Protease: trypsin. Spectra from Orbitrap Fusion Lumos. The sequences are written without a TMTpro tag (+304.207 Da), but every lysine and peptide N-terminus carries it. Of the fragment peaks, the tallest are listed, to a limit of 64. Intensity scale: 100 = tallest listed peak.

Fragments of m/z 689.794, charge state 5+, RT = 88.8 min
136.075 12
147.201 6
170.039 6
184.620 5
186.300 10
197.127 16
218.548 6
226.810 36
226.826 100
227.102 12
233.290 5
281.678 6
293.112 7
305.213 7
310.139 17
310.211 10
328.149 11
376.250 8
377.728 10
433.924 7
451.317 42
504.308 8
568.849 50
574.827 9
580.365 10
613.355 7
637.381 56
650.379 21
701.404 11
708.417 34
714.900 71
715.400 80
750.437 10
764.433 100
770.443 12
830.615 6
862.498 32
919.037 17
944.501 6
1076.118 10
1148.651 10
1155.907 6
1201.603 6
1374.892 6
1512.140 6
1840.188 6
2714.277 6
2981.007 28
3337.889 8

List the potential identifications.
AQAEKYEVPVIIEAFPETLAGEK
Assignment confidence: confident

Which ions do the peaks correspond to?
451.32 y1 | 580.37 y2 | 637.38 y3 | 708.42 y4 | 1148.65 y8 | 574.83 y8^2+ | 376.25 b1 | 504.31 b2 | 568.85 b5^2+ | 650.38 b6^2+ | 714.90 b7^2+ | 764.43 b8^2+ | 862.50 b10^2+ | 919.04 b11^2+ | 281.68 y2-H2O^2+ | 197.13 VP internal | 227.10 PE internal | 293.11 YE internal | 310.14 PET-H2O internal | 310.21 PVI internal | 328.15 PET internal | 136.08 immonium Y | 305.21 whole tag | 715.40 b7^2+ iso1